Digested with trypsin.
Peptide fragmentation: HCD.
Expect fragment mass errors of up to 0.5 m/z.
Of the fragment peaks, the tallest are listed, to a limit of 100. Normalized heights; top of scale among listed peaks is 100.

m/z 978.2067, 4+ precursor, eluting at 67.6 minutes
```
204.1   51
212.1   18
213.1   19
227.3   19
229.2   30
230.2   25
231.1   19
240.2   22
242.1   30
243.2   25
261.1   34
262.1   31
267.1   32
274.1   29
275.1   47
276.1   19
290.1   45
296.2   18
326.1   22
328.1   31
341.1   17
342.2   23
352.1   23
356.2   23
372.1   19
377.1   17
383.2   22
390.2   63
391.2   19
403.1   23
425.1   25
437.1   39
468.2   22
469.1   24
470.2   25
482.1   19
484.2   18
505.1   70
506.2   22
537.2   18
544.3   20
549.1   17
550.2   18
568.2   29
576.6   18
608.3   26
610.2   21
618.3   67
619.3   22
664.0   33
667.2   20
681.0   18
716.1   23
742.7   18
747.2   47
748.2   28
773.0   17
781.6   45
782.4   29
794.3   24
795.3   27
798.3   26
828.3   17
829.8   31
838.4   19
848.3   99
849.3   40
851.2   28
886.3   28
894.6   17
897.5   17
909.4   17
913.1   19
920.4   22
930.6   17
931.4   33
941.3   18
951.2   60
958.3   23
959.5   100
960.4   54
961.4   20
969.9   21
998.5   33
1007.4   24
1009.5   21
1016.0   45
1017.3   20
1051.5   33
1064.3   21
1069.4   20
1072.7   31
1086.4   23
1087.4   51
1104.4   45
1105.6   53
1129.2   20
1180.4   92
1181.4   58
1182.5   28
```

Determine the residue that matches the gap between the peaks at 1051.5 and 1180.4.
Peak-to-peak difference 128.9; matches glutamate (E), residue mass 129.0.

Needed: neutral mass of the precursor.
Using (m/z − 1.00728) × 4, the mass is 3908.798 Da.

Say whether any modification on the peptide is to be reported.
Reportable modification: yes; carbamidomethylation on C6 and carbamidomethylation on C22.

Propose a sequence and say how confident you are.
MYGLSC[Carbamidomethyl]HAMEPNNGINAGILLC[Carbamidomethyl]EFLQQTELDDAGK
Probability correct: 99%
Runners-up: none close

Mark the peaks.
y2 at 204.1 | y3 at 275.1 | y4 at 390.2 | y5 at 505.1 | y6 at 618.3 | y7 at 747.2 | y8 at 848.3 | y10 at 1104.4 | b3 at 352.1 | b8 at 920.4 | b9 at 1051.5 | b10 at 1180.4 | b15^2+ at 838.4 | b18^2+ at 959.5 | b19^2+ at 1016.0 | b20^2+ at 1072.7 | b21^2+ at 1129.2 | y4-18 at 372.1 | y10-18 at 1086.4 | a2 at 267.1 | y4 M+1 at 391.2 | y5 M+1 at 506.2 | y6 M+1 at 619.3 | y7 M+1 at 748.2 | b10 M+1 at 1181.4

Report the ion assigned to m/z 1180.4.
m/z 1180.4: b10, the first 10 residues (MYGLSCHAME), charge 1+.

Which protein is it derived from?
Putative dipeptidase YtjP (ytjP, O34944), residues 262 to 296.

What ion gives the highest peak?
The peak at m/z 959.5 is the ion b18^2+, which here means the first 18 residues (MYGLSCHAMEPNNGINAG), charge 2+.